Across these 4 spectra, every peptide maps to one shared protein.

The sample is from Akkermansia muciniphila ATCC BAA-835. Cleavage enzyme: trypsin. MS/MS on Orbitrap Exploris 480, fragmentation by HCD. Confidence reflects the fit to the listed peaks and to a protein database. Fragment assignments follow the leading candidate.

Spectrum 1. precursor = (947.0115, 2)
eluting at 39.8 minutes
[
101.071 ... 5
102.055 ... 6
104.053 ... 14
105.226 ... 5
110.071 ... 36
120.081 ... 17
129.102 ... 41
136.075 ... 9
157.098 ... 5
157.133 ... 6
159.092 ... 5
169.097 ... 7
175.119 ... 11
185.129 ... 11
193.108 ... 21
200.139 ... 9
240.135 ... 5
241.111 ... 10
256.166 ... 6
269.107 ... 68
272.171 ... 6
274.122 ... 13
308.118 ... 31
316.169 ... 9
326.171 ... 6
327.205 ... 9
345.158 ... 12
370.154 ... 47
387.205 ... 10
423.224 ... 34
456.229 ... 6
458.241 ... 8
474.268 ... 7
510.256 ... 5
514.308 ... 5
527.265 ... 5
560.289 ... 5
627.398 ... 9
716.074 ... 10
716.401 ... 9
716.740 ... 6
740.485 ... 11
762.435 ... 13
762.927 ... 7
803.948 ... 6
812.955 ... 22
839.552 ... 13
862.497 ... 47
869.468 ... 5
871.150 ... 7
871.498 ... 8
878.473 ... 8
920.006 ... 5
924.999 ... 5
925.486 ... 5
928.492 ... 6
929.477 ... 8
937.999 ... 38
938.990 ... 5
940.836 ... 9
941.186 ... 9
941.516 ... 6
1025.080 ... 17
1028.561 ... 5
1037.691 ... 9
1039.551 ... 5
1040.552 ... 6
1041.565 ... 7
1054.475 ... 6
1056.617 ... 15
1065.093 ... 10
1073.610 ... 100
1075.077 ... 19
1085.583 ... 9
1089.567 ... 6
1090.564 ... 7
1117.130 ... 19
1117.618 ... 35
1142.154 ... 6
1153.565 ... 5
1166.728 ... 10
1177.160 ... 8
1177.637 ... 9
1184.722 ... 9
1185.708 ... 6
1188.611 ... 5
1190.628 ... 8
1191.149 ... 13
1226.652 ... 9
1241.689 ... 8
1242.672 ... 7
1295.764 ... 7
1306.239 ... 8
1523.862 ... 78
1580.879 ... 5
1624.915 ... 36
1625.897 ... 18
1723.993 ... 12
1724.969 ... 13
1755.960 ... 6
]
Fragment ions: y1 = 175.119, y2 = 272.171, y4 = 514.308, y5 = 627.398, y6 = 740.485, y7 = 839.552, y9 = 1037.691, y10 = 1166.728, y11 = 1295.764, y13 = 1523.862, y13++ = 762.435, y14 = 1624.915, y14++ = 812.955, y15 = 1755.960, y15++ = 878.473, b2 = 269.107, b3 = 370.154, b9 = 1054.475, y14-H2O++ = 803.948, y15-H2O++ = 869.468, a2 = 241.111, parent-H2O++ = 937.999, Imm-E = 102.055, Imm-M = 104.053, Imm-H = 110.071
Leading candidate: HMTPMEEVVVLLNKPR (prob. 99%)
Probably co-isolated: LAMAAFSPPLDPAGNTVKGQAALQSIIR/3 at m/z 946.52, with b2 = 185.129, b3 = 316.169, b4 = 387.205, b5 = 458.241, y10 = 1056.617, y17 = 1723.993

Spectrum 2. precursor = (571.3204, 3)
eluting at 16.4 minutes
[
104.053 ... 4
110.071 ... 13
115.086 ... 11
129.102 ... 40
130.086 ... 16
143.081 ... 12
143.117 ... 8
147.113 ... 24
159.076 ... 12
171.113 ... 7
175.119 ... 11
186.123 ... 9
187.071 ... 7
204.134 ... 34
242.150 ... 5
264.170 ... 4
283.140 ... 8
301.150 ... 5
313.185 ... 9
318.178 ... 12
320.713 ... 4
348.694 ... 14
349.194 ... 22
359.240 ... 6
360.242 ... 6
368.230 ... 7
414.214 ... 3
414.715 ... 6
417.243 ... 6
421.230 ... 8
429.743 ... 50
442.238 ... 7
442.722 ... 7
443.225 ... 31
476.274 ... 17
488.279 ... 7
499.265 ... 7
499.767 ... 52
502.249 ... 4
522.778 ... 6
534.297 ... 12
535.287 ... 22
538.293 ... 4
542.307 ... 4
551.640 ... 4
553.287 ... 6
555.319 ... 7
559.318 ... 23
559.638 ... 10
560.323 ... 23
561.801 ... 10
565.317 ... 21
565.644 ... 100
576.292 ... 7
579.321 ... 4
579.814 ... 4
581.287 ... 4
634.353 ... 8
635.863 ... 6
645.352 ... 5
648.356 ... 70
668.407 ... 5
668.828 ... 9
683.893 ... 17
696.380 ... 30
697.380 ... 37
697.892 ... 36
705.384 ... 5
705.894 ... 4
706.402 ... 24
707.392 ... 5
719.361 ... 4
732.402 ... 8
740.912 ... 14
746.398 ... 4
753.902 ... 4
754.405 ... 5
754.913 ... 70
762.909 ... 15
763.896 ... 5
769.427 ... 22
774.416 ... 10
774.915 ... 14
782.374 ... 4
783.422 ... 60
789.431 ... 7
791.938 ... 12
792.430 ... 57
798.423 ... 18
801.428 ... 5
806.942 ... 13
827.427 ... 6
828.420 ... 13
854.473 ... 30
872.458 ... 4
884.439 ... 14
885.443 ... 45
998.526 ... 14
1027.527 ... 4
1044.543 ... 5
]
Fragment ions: y1 = 147.113, y2 = 204.134, y3 = 318.178, y4 = 417.243, y6 = 645.352, y8++ = 429.743, y10 = 1044.543, y10++ = 522.778, y11++ = 579.321, y12++ = 635.863, y13+++ = 476.274, y15++ = 806.942, b2 = 171.113, b4 = 442.238, b5 = 555.319, b6 = 668.407, b8 = 854.473, b10++ = 534.297, b12++ = 648.356, b13++ = 697.892, b14++ = 754.913, b15++ = 783.422, y1-H2O = 129.102, y1-NH3 = 130.086, y2-H2O = 186.123, y3-NH3 = 301.150, y8-NH3++ = 421.230, y10-NH3 = 1027.527, y14-NH3++ = 762.909, y15-NH3++ = 798.423, b5-NH3 = 538.293, b14-NH3++ = 746.398, b15-H2O++ = 774.416, b15-NH3++ = 774.915, a2 = 143.117, parent-H2O+++ = 565.317, parent-NH3+++ = 565.644, int AD-CO = 159.076, int AD = 187.071
Leading candidate: VADRLIGEGRVEVNGK (prob. 99%)
Probably co-isolated: AALGMHAELAR/2 at m/z 570.30, with b2 = 143.081, y1 = 175.119, b4 = 313.185, y3 = 359.240, y4 = 488.279, y5 = 559.318, b6 = 581.287, y6 = 696.380, y8 = 884.439

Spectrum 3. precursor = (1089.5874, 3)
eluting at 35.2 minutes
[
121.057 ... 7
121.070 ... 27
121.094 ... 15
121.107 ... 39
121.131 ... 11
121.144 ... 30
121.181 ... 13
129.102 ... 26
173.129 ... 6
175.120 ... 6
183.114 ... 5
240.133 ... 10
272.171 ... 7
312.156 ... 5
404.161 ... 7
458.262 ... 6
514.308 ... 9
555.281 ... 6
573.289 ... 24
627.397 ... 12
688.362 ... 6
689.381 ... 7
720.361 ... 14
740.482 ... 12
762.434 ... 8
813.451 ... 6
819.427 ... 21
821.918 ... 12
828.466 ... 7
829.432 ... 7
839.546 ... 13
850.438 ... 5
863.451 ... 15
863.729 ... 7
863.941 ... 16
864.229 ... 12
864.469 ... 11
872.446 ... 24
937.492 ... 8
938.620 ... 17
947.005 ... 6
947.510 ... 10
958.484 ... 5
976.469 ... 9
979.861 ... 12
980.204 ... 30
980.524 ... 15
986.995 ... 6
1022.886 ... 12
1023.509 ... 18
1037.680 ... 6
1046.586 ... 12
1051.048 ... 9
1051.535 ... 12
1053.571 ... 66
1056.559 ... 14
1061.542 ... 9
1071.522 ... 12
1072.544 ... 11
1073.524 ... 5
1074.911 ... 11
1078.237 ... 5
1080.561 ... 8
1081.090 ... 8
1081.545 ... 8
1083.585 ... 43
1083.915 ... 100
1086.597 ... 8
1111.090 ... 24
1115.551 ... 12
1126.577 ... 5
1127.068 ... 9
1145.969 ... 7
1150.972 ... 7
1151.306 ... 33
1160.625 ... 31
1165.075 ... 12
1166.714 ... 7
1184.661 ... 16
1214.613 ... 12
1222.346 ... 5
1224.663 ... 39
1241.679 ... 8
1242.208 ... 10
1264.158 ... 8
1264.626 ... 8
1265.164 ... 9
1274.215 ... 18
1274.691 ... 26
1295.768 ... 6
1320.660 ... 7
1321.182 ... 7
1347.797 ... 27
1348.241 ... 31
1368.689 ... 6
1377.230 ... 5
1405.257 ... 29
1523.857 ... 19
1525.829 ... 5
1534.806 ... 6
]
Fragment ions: y1 = 175.120, y2 = 272.171, y4 = 514.308, y5 = 627.397, y6 = 740.482, y7 = 839.546, y8 = 938.620, y9 = 1037.680, y10 = 1166.714, y11 = 1295.768, y13 = 1523.857, y13++ = 762.434, y16++ = 947.005, y18++ = 1053.571, y19++ = 1111.090, y20++ = 1160.625, y21++ = 1224.663, y22++ = 1274.215, y24++ = 1405.257, y25+++ = 979.861, y26+++ = 1022.886, y27+++ = 1056.559, b4 = 458.262, b5 = 573.289, b6 = 720.361, b7 = 819.427, b8 = 947.510, b9 = 1046.586, b14++ = 821.918, b15++ = 872.446, b19++ = 1115.551, b20++ = 1165.075, b21++ = 1214.613, b22++ = 1264.158, b23++ = 1320.660, b24++ = 1377.230, b2-H2O = 183.114, b3-H2O = 312.156, b5-H2O = 555.281, b15-H2O++ = 863.451, b15-NH3++ = 863.941, b24-NH3++ = 1368.689, a2 = 173.129, parent-H2O+++ = 1083.585, parent-NH3+++ = 1083.915
Leading candidate: VTEKDFVKVDGRHMTPMEEVVVLLNKPR (prob. 99%)

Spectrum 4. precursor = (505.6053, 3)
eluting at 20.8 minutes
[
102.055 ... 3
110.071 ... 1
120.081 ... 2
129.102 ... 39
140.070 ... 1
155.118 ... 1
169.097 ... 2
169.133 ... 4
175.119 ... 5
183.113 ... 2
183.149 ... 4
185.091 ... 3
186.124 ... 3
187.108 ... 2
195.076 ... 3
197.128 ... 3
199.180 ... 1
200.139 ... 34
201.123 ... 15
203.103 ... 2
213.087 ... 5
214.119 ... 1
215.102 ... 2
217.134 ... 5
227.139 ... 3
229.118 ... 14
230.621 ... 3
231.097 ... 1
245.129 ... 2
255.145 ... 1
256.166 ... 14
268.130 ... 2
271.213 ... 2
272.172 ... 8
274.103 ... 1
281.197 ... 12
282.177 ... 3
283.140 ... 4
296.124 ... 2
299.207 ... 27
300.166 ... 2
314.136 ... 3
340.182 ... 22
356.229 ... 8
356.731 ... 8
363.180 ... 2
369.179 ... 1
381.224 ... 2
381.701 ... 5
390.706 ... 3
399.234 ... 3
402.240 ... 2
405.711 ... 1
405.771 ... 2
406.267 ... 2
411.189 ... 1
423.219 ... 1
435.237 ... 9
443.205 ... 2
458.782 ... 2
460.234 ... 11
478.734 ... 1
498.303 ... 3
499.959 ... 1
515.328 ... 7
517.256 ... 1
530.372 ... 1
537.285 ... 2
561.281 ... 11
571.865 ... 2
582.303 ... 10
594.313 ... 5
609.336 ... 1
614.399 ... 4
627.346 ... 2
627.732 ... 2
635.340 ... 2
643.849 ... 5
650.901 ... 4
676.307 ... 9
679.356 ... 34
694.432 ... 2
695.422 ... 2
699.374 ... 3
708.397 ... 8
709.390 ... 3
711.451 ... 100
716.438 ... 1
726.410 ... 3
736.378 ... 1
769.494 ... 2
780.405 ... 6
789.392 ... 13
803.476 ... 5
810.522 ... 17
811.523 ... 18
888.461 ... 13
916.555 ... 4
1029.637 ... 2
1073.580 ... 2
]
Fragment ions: y1 = 175.119, y3 = 363.180, y4 = 460.234, y4++ = 230.621, y5 = 561.281, y6 = 676.307, y7 = 789.392, y8 = 888.461, y10 = 1073.580, y11++ = 594.313, y12++ = 643.849, b2 = 229.118, b6 = 627.346, b7 = 726.410, y4-NH3 = 443.205, y12-NH3++ = 635.340, b6-H2O = 609.336, b7-H2O = 708.397, b7-NH3 = 709.390, a2 = 201.123, int DTP-H2O = 296.124, int NGK = 300.166, int DTP = 314.136, int VNGK = 399.234, Imm-E = 102.055
Leading candidate: VEVNGKVIDTPGMR (prob. 99%)
Probably co-isolated: AKVPVINLR/2 at m/z 505.33, with b2 = 200.139, b3 = 299.207, y4 = 515.328, y5 = 614.399, y6 = 711.451, y7 = 810.522

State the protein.
Pseudouridine synthase (Amuc_0242, B2UMD6).

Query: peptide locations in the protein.
VADRLIGEGRVEVNGK (30-45), VEVNGKVIDTPGMR (40-53), VTEKDFVKVDGRHMTPMEEVVVLLNKPR (54-81), HMTPMEEVVVLLNKPR (66-81).

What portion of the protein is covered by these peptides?
The protein has 467 residues and they cover 52 of them (11%).